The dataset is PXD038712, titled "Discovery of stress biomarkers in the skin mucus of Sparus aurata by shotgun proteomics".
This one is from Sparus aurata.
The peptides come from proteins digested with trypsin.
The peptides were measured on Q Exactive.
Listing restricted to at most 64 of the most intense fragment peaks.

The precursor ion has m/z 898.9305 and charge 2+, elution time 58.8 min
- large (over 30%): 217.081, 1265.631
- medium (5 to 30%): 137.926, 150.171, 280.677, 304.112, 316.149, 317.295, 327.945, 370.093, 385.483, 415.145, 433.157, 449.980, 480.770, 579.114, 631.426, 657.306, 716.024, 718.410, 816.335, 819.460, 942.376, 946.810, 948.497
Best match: TDSEVPGYETGGTVSGIK 90%
Formula: C76H121N19O31; Backbone bonds with an ion: 7 of 17; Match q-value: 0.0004; Neutral mass: 1795.846 Da
Peaks accounted for: 217.081 b2 | 304.112 b3 | 316.149 internal SEV | 415.145 b4-H2O | 433.157 b4 | 718.410 y8 | 819.460 y9 | 948.497 y10 | 1265.631 y13